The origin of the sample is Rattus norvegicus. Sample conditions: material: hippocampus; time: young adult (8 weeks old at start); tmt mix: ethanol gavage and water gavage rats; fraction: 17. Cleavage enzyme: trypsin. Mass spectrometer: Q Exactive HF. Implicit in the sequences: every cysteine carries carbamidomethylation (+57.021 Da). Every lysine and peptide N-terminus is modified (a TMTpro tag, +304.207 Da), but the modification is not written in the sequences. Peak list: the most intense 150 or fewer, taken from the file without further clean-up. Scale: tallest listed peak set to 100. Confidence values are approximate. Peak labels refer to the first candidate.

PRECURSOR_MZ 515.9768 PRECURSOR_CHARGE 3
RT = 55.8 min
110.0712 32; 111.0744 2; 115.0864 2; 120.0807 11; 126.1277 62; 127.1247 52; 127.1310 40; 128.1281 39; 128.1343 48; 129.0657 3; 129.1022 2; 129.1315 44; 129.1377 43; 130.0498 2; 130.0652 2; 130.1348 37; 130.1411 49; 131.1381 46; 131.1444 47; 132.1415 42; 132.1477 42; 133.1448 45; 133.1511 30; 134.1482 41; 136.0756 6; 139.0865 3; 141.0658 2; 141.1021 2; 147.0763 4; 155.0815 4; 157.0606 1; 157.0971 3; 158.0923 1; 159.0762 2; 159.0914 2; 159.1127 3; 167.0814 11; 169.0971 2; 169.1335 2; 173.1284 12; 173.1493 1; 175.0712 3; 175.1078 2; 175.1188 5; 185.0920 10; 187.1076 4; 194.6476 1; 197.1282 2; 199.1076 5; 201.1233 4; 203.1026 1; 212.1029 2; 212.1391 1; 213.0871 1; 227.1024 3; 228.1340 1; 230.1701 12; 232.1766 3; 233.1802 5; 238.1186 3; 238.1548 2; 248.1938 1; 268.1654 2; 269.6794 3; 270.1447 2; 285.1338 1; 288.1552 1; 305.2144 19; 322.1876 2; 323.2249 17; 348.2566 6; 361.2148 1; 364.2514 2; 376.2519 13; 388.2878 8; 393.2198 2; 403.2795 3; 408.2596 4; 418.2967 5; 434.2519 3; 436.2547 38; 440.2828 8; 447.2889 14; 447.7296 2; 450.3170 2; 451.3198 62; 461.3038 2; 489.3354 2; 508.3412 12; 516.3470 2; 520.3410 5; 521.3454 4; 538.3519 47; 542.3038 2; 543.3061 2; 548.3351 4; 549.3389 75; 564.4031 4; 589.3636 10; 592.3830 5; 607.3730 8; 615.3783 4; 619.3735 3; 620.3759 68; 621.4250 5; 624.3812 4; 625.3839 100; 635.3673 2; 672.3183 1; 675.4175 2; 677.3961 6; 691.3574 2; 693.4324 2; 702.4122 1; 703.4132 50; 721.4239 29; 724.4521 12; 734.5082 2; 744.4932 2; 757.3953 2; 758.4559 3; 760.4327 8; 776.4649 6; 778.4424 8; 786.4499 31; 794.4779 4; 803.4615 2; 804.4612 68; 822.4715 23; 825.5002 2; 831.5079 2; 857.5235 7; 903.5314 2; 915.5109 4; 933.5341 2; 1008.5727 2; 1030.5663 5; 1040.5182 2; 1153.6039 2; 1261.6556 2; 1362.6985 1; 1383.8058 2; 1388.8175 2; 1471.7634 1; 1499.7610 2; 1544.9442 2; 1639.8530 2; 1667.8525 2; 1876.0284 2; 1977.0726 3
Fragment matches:
ion	m/z
y1 +K	451.32
y2 +S	538.35
y2++	269.68
y3 +S	625.38
y4 +V	724.45
y5 +T	825.50
b1 +M	436.25
b2 +L	549.34
b3 +A	620.38
b4 +T	721.42
b5 +T	822.47
b7 +VS	1008.57
y2-H2O	520.34
y3-H2O	607.37
b4-H2O	703.41
b5-H2O	804.46
b6-H2O	903.53
a1	408.26
a3	592.38
a4	693.43
a5	794.48
int SS-CO	147.08
int SS-H2O	157.06
int VS-CO	159.11
int VS-H2O	169.10
int TV-CO	173.13
int SS	175.07
int TT-CO	175.11
int TT-H2O	185.09
int VS	187.11
int TV	201.12
int TT	203.10
int TVS-H2O	270.14
int TVS	288.16
intact tag	305.21
tag reporter	126.13
tag reporter	127.12
tag reporter	127.13
tag reporter	128.13
tag reporter	128.13
tag reporter	129.13
tag reporter	129.14
tag reporter	130.13
tag reporter	130.14
tag reporter	131.14
tag reporter	131.14
tag reporter	132.14
tag reporter	132.15
tag reporter	133.14
tag reporter	133.15
tag reporter	134.15
Best candidate: MLATTVSSK [0.99]
Modifications: only the fixed ones | Chemical formula: C55[13C]14H122N12[15N]4O20S | Monoisotopic mass: 1544.9093 Da | Intensity explained: 77% | Bond coverage: 8 of 8 | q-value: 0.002 | Residues whose order the peaks leave open: none